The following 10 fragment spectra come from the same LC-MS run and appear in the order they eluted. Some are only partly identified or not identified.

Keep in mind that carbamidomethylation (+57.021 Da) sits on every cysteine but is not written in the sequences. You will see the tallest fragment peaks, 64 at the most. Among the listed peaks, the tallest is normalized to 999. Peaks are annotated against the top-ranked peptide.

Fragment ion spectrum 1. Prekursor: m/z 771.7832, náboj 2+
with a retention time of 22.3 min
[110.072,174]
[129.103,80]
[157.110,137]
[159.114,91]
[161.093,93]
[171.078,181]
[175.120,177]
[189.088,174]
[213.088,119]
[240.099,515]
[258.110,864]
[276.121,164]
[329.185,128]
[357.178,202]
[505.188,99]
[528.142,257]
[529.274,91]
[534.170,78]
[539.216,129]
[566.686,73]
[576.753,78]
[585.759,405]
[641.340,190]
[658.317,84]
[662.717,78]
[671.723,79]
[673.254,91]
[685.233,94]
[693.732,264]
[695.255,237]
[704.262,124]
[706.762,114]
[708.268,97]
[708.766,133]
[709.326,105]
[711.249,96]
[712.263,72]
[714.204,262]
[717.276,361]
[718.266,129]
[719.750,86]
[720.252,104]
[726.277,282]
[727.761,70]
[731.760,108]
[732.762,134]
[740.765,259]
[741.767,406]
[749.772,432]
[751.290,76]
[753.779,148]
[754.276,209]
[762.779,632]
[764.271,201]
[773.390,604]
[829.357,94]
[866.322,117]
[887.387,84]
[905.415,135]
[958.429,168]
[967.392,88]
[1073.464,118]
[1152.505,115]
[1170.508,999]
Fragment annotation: no ion series assigned
Top candidate: no peptide assigned
Precursor neutral mass: 1541.552 Da

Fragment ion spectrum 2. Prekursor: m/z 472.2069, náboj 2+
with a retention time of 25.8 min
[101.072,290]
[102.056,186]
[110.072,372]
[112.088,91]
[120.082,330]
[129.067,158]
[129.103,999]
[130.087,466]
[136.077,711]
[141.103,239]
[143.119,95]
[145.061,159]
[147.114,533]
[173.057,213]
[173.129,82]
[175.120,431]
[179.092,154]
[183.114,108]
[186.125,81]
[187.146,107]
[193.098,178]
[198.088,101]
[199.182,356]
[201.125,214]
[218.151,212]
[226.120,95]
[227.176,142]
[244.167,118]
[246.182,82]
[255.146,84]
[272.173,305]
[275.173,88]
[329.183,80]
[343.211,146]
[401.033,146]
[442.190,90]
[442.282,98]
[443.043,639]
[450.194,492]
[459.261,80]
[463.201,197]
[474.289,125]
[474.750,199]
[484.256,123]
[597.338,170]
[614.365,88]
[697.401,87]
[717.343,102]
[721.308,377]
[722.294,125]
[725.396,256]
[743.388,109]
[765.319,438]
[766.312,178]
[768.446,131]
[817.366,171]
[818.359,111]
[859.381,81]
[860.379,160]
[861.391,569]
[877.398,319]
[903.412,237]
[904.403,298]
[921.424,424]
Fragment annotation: no ion series assigned
Top candidate: no reliable match
Precursor neutral mass: 942.399 Da

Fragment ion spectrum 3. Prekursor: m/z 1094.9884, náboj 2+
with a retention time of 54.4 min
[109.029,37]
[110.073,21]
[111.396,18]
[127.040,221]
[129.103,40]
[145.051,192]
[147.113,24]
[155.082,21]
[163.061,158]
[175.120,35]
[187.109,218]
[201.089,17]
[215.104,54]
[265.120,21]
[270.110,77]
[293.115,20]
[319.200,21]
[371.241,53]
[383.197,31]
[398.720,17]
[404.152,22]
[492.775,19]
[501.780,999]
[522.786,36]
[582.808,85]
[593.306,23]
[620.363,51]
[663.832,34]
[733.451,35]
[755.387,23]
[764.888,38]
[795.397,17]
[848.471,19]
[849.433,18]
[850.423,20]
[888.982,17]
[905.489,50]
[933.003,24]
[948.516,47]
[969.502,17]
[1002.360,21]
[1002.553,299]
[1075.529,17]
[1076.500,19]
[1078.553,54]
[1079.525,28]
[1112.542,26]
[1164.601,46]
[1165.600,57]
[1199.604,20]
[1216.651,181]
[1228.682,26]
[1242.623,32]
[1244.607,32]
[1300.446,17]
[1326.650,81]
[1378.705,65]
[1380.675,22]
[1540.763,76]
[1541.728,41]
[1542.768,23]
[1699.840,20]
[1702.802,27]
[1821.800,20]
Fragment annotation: no ion series assigned
Top candidate: not identified
Precursor neutral mass: 2187.962 Da

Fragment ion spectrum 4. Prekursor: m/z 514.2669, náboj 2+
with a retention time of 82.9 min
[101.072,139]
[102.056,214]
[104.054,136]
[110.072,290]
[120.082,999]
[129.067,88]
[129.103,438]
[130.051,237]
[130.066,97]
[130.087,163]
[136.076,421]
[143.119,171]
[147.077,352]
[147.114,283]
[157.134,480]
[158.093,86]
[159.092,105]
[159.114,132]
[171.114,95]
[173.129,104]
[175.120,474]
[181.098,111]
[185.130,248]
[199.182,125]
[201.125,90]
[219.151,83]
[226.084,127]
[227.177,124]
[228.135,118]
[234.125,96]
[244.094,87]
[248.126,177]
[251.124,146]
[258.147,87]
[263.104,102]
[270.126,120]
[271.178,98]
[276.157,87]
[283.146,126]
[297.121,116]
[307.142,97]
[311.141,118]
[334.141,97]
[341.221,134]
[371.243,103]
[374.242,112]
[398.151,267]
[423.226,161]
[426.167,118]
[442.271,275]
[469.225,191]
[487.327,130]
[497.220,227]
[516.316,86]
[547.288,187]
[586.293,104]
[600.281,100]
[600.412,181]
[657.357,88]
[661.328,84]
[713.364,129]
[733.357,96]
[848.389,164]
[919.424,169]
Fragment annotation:
y1 +R: 175.120
y4 +YFD: 600.281
y5 +L: 713.364
y1-NH3: 158.093
Imm-F: 120.082
Imm-Y: 136.076
Top candidate: SGGILYFDR (weak)
Precursor neutral mass: 1026.519 Da

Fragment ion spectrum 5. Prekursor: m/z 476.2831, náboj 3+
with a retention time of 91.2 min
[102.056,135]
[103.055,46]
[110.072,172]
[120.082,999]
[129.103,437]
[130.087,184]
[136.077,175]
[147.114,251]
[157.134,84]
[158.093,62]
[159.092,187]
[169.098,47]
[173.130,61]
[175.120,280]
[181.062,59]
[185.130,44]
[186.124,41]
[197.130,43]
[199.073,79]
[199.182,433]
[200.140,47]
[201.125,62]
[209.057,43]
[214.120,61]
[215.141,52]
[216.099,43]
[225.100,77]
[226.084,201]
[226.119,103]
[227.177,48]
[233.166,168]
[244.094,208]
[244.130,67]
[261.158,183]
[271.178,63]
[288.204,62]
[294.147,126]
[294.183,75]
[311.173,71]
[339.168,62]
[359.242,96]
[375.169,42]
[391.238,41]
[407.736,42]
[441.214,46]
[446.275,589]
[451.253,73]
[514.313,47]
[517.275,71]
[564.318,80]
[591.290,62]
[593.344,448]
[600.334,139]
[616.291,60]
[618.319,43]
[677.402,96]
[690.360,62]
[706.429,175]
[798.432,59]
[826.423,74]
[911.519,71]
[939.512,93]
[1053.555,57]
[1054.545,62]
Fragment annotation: no ion series assigned
Top candidate: no peptide assigned
Precursor neutral mass: 1425.827 Da

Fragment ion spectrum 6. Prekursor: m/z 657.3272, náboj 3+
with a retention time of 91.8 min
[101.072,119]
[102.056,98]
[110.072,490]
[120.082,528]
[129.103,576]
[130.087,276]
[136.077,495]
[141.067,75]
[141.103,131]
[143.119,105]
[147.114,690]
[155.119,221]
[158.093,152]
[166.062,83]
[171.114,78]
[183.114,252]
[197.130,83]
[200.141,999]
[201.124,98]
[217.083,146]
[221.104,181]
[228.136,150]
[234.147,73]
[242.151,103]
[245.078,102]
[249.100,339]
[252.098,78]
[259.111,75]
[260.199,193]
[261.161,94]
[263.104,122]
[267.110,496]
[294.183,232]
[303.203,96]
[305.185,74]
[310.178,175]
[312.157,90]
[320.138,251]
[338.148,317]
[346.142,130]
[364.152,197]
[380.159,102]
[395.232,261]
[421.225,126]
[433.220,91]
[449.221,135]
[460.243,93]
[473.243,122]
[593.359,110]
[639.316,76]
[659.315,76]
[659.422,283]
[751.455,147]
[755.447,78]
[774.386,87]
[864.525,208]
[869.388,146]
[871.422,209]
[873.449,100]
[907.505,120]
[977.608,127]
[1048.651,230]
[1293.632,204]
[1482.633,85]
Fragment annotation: no ion series assigned
Top candidate: not identified
Precursor neutral mass: 1968.960 Da

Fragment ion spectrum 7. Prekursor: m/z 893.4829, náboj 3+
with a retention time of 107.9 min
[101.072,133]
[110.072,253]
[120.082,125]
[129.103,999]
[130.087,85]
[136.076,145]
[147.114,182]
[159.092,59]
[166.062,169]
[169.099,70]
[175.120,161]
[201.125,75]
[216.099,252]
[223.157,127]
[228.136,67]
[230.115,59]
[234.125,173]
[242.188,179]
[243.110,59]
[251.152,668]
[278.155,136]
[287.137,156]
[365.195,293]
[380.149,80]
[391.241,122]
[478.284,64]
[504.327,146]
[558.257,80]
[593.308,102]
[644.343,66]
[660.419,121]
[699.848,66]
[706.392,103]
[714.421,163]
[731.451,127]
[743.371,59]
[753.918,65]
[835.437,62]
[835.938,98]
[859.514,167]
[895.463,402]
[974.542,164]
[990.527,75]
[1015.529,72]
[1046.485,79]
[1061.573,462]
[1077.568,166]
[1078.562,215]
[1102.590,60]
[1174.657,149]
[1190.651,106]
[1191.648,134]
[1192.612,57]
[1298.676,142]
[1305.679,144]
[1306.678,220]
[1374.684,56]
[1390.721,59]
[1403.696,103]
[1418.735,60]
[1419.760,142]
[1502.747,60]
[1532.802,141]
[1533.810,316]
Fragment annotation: no ion series assigned
Top candidate: no confident match
Precursor neutral mass: 2677.427 Da
Some peaks fit a peptide that may have been co-isolated: LHNIDISFEPLTVER (2+, m/z 891.98): y1 175.120, b2 251.152, b3 365.195, b5 593.308, b6 706.392, y8 990.527, y13 1532.802

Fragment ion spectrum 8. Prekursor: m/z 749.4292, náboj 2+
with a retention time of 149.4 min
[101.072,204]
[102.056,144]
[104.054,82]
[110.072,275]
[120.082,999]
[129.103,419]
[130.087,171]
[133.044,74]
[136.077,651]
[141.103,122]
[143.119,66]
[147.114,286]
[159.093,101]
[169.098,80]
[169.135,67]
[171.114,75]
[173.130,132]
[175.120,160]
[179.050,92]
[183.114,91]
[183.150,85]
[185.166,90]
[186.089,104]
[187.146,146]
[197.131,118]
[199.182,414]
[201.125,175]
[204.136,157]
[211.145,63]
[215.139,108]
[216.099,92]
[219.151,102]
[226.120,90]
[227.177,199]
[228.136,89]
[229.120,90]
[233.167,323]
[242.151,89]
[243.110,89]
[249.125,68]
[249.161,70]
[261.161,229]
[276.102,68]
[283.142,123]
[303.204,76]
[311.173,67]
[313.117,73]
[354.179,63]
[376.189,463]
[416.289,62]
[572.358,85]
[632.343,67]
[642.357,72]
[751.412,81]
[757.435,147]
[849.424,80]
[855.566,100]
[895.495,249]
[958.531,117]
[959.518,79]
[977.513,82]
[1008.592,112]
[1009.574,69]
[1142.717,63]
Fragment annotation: no ion series assigned
Top candidate: unidentified
Precursor neutral mass: 1496.844 Da

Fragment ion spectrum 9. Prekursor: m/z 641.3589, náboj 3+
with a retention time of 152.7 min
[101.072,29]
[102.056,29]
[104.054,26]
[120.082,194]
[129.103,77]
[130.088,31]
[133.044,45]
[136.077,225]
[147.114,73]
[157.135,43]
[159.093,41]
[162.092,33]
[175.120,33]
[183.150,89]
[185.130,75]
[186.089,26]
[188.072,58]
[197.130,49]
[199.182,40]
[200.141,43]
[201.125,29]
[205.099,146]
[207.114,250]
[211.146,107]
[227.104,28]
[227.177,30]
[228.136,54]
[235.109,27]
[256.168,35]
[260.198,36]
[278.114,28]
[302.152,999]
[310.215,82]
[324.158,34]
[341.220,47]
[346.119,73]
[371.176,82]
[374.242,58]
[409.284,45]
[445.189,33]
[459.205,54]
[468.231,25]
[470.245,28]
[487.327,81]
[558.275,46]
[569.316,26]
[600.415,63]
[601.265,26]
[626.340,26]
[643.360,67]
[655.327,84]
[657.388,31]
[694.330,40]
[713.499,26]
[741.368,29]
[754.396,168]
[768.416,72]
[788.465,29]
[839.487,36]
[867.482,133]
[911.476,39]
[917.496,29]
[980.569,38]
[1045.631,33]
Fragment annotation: no ion series assigned
Top candidate: no confident match
Precursor neutral mass: 1921.055 Da

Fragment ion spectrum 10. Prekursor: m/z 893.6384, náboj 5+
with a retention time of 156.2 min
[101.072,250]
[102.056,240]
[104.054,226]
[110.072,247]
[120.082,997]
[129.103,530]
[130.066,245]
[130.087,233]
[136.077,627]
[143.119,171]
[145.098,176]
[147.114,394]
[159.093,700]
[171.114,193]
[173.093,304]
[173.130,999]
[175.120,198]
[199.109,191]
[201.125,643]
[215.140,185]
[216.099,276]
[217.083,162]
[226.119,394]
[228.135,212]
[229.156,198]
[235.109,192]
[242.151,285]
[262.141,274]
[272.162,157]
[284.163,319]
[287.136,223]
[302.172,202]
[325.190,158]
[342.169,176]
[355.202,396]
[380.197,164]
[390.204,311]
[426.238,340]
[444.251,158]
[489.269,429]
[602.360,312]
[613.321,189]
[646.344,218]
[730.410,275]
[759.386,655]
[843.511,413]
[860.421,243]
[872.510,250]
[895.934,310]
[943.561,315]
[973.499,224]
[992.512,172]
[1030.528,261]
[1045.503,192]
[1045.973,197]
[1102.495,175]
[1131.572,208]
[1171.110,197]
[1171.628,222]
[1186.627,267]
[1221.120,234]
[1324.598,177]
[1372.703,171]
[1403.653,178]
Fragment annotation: no ion series assigned
Top candidate: no peptide assigned
Precursor neutral mass: 4463.156 Da

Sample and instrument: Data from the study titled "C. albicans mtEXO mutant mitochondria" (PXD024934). Source organism: Candida albicans. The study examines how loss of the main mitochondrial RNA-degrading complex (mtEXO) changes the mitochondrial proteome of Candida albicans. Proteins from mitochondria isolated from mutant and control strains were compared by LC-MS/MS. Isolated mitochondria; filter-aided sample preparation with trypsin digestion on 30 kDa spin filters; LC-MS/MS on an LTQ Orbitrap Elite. Enzymatic digestion was performed using trypsin. Run on LTQ Orbitrap Elite, fragmented with HCD.